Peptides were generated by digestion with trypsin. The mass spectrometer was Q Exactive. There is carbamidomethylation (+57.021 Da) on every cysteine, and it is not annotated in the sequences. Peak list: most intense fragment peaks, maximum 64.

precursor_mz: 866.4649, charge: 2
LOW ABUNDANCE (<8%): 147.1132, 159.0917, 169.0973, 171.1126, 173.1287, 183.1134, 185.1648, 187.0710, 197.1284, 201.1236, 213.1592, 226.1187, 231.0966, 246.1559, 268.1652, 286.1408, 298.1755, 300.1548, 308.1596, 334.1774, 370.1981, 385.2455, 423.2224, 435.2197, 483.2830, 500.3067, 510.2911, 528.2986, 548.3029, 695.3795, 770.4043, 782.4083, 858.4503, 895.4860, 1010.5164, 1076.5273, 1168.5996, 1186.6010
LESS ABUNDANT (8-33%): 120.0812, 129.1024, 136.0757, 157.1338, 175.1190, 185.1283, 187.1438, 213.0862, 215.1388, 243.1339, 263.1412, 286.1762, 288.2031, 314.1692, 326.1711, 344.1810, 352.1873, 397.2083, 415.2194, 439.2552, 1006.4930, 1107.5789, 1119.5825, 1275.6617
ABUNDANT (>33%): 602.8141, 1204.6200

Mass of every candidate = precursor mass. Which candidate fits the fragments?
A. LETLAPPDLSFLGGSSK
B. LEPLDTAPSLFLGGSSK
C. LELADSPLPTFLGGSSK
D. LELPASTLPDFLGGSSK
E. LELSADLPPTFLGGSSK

Best fit: A

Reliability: 99%
Peak identities:
147.1132  y1 +K
435.2197  y5
548.3029  y6 +L
695.3795  y7 +F
782.4083  y8 +S
895.4860  y9 +L
1010.5164  y10 +D
1107.5789  y11 +P
1204.6200  y12 +P
602.8141  y12(2+)
1275.6617  y13 +A
243.1339  b2 +LE
344.1810  b3 +T
528.2986  b5 +LA
129.1024  y1-18
1186.6010  y12-18
326.1711  b3-18
439.2552  b4-18
510.2911  b5-18
215.1388  a2
500.3067  a5
157.1338  internal LA-28
169.0973  internal AP
171.1126  internal LG
173.1287  internal LS-28
183.1134  internal LS-18
185.1283  internal LA
201.1236  internal LS
213.0862  internal PD
231.0966  internal ET
268.1652  internal TLA-18
286.1762  internal TLA
415.2194  internal ETLA
423.2224  internal PPDL
120.0812  imm(F)